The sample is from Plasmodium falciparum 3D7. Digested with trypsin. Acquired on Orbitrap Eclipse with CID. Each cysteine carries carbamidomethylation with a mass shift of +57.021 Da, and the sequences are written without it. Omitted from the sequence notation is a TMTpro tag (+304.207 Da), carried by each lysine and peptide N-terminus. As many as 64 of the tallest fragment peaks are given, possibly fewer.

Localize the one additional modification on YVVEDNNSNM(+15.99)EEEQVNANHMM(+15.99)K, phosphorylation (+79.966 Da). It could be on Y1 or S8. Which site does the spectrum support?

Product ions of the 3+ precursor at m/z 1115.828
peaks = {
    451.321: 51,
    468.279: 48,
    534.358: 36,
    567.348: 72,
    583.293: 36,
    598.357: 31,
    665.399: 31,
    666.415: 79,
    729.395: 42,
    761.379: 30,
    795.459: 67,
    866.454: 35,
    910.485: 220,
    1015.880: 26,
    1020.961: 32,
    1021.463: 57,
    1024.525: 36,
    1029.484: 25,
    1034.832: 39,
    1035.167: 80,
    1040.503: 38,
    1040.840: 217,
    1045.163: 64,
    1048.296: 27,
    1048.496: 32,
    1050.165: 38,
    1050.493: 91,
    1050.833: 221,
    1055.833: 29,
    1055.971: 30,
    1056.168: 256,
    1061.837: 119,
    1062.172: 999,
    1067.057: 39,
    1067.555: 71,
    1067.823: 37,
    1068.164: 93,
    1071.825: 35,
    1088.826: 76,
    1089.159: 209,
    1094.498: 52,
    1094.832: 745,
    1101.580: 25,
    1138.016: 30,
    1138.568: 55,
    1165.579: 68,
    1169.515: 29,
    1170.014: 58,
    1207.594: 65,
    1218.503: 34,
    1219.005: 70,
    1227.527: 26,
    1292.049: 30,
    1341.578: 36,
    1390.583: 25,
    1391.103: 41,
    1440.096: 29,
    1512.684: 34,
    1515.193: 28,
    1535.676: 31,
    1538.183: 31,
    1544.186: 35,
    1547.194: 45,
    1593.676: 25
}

Evidence: b2 at 567.348, b3 at 666.415 and b5 at 910.485. Fits S8. Does not fit Y1. The modification is placed on S8, which gives YVVEDNNS(+79.97)NM(+15.99)EEEQVNANHMM(+15.99)K.

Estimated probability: 0.95
Competing matches: YVVEDNNS(+79.97)NM(+15.99)EEEQVNANHM(+15.99)MK (prob. 0.05)
Assignments for the first candidate:
mz,ion
451.321,y1
598.357,y2
729.395,y3
866.454,y4
1165.579,y7
583.293,y7(2+)
761.379,y10(2+)
1020.961,y14(2+)
1218.503,y17(2+)
468.279,b1
567.348,b2
666.415,b3
795.459,b4
910.485,b5
1024.525,b6
1138.568,b7
534.358,y2-64
665.399,y3-64
1101.580,y7-64
1169.515,y17-98(2+)
1207.594,b8-98
1094.498,precursor-64(3+)
1021.463,y14(2+) iso1
1170.014,y17-98(2+) iso1
1219.005,y17(2+) iso1